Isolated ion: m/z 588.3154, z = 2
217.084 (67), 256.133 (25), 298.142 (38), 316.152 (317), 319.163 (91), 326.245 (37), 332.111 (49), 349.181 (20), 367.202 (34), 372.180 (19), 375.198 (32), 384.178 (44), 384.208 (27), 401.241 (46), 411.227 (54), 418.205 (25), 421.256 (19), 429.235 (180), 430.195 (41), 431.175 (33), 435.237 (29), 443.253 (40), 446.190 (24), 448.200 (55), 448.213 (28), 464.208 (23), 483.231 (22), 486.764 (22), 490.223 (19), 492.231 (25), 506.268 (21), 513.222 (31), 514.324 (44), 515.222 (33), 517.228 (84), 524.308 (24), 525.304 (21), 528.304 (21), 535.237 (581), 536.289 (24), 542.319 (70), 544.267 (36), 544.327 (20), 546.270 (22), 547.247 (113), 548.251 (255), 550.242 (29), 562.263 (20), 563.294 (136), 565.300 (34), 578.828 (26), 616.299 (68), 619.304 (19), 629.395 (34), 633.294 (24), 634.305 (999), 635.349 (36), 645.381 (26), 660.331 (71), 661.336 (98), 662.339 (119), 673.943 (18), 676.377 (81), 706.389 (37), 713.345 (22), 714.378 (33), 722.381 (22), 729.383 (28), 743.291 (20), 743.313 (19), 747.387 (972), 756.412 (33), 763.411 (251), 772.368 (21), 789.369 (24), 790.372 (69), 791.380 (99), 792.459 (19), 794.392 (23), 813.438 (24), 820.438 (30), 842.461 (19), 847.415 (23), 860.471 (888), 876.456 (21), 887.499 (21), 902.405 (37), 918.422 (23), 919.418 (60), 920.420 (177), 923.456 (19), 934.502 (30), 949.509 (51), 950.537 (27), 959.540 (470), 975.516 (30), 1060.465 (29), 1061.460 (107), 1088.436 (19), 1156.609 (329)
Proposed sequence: SEVLLVSEDGK
Estimated confidence: 99%
Chemical formula: C50H86N12O20
Intensity explained: 60%
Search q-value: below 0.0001
From protein: N-acetyl-D-glucosamine kinase (NAGK, Q9UJ70)
Species: Homo sapiens
Neutral mass: 1174.616 Da
Ions assigned: b2 (217.08) | b3-H2O (298.14) | b3 (316.15) | y3 (319.16) | int VLL (326.25) | int SED (332.11) | a4 (401.24) | b4-H2O (411.23) | b4 (429.24) | y4-H2O (430.20) | y4-NH3 (431.18) | y4 (448.20) | a5 (514.32) | y5-H2O (517.23) | b5-H2O (524.31) | y5 (535.24) | y10-NH3²⁺ (536.29) | b5 (542.32) | y6-H2O (616.30) | y6 (634.31) | y7-H2O (729.38) | y7 (747.39) | y8-H2O (842.46) | y8 (860.47) | y9 (959.54)

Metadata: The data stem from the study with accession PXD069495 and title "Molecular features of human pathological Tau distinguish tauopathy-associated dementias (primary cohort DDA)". The sample was taken from Homo sapiens. Recorded for this sample: material: cerebral cortex; clinical group: chronic traumatic encephalopathy; extract: sarkosyl-insoluble fraction. Proteins were digested with trypsin. The measurements were made on timsTOF Pro.